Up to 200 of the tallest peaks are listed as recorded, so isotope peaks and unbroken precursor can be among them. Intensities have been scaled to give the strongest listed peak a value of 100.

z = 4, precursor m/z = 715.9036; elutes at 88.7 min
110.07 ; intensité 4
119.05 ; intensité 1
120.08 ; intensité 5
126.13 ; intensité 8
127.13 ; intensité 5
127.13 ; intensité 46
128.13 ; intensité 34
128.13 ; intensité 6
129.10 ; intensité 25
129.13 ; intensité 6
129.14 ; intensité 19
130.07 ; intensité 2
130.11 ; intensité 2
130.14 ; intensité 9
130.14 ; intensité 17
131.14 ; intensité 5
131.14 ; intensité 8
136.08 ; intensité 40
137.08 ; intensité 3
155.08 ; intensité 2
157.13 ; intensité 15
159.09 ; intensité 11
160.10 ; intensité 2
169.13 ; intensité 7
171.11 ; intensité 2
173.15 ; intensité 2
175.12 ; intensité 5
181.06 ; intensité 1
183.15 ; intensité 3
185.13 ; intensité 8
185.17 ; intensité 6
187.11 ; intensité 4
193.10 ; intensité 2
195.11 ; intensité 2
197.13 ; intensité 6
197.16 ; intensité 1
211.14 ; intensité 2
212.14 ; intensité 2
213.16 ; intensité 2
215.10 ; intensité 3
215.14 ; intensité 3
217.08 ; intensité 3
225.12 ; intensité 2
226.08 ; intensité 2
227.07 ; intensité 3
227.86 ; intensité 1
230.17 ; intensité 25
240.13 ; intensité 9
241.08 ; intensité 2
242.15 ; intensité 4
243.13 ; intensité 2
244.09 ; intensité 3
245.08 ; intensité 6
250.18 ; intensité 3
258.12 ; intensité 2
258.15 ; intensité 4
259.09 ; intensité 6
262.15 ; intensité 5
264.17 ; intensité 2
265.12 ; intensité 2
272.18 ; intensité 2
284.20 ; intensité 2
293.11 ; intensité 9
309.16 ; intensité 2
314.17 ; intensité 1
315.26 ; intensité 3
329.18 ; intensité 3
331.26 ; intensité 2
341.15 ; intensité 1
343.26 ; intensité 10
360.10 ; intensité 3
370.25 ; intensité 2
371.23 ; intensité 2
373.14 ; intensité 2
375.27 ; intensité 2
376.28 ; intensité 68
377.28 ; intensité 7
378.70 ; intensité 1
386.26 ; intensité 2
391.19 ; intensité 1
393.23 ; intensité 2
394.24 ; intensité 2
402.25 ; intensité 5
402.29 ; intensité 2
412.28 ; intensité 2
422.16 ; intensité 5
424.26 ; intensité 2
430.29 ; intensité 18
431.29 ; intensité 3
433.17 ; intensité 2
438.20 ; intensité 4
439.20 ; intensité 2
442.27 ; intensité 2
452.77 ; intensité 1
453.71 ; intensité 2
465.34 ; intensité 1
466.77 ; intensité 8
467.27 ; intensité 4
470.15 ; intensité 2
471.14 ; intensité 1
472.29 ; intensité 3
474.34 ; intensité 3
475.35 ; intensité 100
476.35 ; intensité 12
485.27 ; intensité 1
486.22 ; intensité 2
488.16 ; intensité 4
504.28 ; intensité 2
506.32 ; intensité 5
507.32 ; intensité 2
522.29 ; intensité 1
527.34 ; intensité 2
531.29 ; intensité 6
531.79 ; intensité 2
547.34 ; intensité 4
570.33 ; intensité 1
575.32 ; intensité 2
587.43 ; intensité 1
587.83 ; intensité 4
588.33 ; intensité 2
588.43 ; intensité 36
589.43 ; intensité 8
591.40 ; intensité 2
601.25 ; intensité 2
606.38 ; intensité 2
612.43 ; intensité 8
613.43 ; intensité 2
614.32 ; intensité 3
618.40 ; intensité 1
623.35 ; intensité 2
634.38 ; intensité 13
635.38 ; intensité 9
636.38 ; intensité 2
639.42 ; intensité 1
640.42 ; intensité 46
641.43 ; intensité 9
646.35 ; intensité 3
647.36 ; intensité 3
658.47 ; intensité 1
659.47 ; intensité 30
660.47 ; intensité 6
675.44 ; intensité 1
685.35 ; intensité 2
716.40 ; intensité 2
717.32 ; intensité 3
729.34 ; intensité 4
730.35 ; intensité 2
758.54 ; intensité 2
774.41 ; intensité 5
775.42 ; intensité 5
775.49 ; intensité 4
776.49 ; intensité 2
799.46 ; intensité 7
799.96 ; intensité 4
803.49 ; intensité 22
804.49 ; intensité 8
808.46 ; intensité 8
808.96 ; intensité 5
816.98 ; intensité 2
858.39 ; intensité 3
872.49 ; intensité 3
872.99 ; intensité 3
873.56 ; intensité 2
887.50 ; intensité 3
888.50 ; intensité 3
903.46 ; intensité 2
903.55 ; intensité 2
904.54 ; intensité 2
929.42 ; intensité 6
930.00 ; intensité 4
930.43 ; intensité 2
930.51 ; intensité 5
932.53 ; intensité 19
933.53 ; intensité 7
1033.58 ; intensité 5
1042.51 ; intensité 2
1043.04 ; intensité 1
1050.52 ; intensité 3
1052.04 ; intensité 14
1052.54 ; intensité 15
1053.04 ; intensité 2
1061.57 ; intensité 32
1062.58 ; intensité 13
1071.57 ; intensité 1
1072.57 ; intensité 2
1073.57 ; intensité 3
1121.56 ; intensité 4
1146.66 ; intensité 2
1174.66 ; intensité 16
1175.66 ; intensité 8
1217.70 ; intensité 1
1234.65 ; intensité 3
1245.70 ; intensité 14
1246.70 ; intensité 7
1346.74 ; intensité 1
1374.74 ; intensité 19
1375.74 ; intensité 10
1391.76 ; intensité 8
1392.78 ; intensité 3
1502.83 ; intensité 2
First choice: LSPIYEELAEK(tmt)LQDEDVAIVK(tmt)
Certainty: 0.90
PTMs: a TMT 6/10/11-plex tag on K11 and a TMT 6/10/11-plex tag on K21
Molecular formula: C124[13C]8H216N26[15N]2O41
Calculated monoisotopic mass: 2859.5887 Da
Precursor error: -1.2 ppm
Bonds covered: 11 of 20
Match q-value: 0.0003
Source protein: Protein disulfide-isomerase (ERp60, Q3YMU0)
Taxon: Drosophila melanogaster
Order taken from the database: L1-S2, P3-K11
Peak annotations: 126.13 tag reporter, 127.13 tag reporter, 127.13 tag reporter, 128.13 tag reporter, 128.13 tag reporter, 129.13 tag reporter, 129.14 tag reporter, 130.14 tag reporter, 130.14 tag reporter, 131.14 tag reporter, 131.14 tag reporter, 136.08 Y immonium, 137.08 Y immonium isotope, 230.17 whole tag, 284.20 int VAI, 314.17 int ELA, 360.10 int DED, 373.14 int QDE, 376.28 y1, 377.28 y1 isotope, 422.16 int YEE, 475.35 y2, 476.35 y2 isotope, 486.22 int LQDE, 488.16 int QDED, 588.43 y3, 589.43 y3 isotope, 623.35 y9++, 659.47 y4, 660.47 y4 isotope, 685.35 b6-H2O, 758.54 y5, 799.46 b12-H2O++, 799.96 b12-H2O++ isotope, 808.46 b12++, 808.96 b12++ isotope, 872.49 b13++, 872.99 b13++ isotope, 873.56 y6, 887.50 y19+++, 930.00 b14++, 930.51 b14++ isotope, 1043.04 b16-H2O++, 1052.04 b16++, 1052.54 b16++ isotope, 1053.04 b16++ 2nd isotope, 1234.65 b20-NH3++, 1245.70 y9, 1246.70 y9 isotope, 1502.83 b11

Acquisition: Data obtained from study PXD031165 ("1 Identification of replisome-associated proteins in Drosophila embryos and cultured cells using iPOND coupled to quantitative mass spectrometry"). Species sampled: Drosophila melanogaster. Sample conditions: extract: iPOND streptavidin pull-down of EdU-labelled nascent chromatin; multiplexed conditions: EdU pulse and thymidine chase replicates. For digestion, trypsin was used. The peptide ions were fragmented by HCD.